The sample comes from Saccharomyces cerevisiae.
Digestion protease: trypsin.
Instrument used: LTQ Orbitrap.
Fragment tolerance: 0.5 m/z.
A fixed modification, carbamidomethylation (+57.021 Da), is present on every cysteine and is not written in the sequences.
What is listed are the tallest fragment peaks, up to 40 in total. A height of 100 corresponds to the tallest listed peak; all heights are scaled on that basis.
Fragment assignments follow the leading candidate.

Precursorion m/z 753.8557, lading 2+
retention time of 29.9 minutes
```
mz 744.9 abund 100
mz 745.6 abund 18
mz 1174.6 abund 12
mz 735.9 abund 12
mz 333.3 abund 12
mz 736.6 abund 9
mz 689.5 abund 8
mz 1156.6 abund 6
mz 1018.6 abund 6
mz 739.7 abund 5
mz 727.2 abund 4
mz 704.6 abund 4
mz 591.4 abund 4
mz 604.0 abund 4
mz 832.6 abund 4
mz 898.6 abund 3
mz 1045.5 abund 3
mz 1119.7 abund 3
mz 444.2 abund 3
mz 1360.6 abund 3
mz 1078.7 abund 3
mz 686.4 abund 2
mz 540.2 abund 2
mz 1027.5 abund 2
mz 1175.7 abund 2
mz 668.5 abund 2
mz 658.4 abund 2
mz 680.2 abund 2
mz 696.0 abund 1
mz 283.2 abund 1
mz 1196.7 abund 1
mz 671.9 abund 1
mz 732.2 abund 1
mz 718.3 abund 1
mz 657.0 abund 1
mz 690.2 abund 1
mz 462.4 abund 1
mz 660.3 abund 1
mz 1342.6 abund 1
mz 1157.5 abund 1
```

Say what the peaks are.
* 744.9 = precursor-18(2+)
* 1174.6 = b11
* 333.3 = y2
* 689.5 = y12(2+)
* 1156.6 = b11-18
* 1018.6 = y8
* 704.6 = y5
* 591.4 = y4
* 604.0 = y10(2+)
* 832.6 = y6
* 898.6 = b9-18
* 1045.5 = b10
* 1119.7 = y9
* 444.2 = y3-18
* 686.4 = y5-18
* 1027.5 = b10-18
* 1175.7 = b11 13C
* 283.2 = b3-18

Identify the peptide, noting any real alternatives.
EGNSTGEKIEEWK
Certainty: 0.99

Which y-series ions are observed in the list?
y2, y4, y5, y6, y8, y9, y10 and y12.